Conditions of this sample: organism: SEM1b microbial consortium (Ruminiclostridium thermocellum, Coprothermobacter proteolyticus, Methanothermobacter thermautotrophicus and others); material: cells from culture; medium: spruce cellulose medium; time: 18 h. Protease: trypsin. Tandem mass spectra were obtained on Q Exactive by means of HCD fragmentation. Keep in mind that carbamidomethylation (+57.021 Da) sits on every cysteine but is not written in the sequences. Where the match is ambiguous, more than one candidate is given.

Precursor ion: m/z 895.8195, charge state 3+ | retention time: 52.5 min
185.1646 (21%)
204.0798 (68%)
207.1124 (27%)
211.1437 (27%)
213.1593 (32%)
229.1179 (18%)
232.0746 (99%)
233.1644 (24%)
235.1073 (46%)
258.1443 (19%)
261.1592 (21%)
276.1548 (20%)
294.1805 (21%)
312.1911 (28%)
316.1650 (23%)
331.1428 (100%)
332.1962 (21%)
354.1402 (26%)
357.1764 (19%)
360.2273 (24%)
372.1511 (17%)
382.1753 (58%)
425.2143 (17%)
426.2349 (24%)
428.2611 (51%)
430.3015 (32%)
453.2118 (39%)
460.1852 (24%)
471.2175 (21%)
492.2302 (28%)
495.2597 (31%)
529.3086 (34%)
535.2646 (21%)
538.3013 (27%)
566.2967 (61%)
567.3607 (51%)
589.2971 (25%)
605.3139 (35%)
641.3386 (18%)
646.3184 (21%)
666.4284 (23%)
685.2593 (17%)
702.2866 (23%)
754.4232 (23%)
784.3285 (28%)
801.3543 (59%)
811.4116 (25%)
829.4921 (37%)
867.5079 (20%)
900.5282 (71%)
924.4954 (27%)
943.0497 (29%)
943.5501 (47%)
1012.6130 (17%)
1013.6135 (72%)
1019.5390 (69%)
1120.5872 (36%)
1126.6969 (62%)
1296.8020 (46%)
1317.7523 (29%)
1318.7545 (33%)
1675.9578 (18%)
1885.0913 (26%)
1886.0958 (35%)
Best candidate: CAVEQNVPITNYGILIAYVHGILK
ID confidence: 99%
Modifications: only the fixed ones
Monoisotopic mass: 2684.4360 Da
Precursor mass error: +0.3 ppm
Backbone bonds with an ion: 13 of 23
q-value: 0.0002
Measured neutral mass: 2684.437 Da
Residues the ladder does not order: C1-A2, Q5-N6, P8-Y12, G13-I14, G21-K24
Peak assignments:
185.1646 (21%) unknown
204.0798 (68%) a2
207.1124 (27%) unknown
211.1437 (27%) unknown
213.1593 (32%) unknown
229.1179 (18%) unknown
232.0746 (99%) b2
233.1644 (24%) unknown
235.1073 (46%) unknown
258.1443 (19%) unknown
261.1592 (21%) unknown
276.1548 (20%) unknown
294.1805 (21%) internal PIT-H2O
312.1911 (28%) internal PIT
316.1650 (23%) unknown
331.1428 (100%) b3
332.1962 (21%) unknown
354.1402 (26%) internal EQN-H2O
357.1764 (19%) internal VEQ
360.2273 (24%) unknown
372.1511 (17%) internal EQN
382.1753 (58%) unknown
425.2143 (17%) unknown
426.2349 (24%) internal PITN
428.2611 (51%) unknown
430.3015 (32%) y4
453.2118 (39%) unknown
460.1852 (24%) b4
471.2175 (21%) internal VEQN
492.2302 (28%) unknown
495.2597 (31%) unknown
529.3086 (34%) unknown
535.2646 (21%) unknown
538.3013 (27%) unknown
566.2967 (61%) unknown
567.3607 (51%) y5
589.2971 (25%) internal PITNY
605.3139 (35%) unknown
641.3386 (18%) unknown
646.3184 (21%) internal PITNYG
666.4284 (23%) y6
685.2593 (17%) b6-NH3
702.2866 (23%) b6
754.4232 (23%) unknown
784.3285 (28%) b7-NH3
801.3543 (59%) b7
811.4116 (25%) unknown
829.4921 (37%) y7
867.5079 (20%) unknown
900.5282 (71%) y8
924.4954 (27%) unknown
943.0497 (29%) y17 2+
943.5501 (47%) y17 2+ isotope
1012.6130 (17%) unknown
1013.6135 (72%) y9
1019.5390 (69%) unknown
1120.5872 (36%) unknown
1126.6969 (62%) y10
1296.8020 (46%) y12
1317.7523 (29%) unknown
1318.7545 (33%) unknown
1675.9578 (18%) unknown
1885.0913 (26%) y17
1886.0958 (35%) y17 isotope
Probable co-eluting peptide: AYFIAIPTSAGTGSEVTPFAVITDEK, 3+, precursor 895.79. Ions: b2 = 235.1073, y2 = 276.1548, b3 = 382.1753, y4 = 492.2302, b4 = 495.2597, b5 = 566.2967, y5 = 605.3139, y9 = 1019.5390, y10 = 1120.5872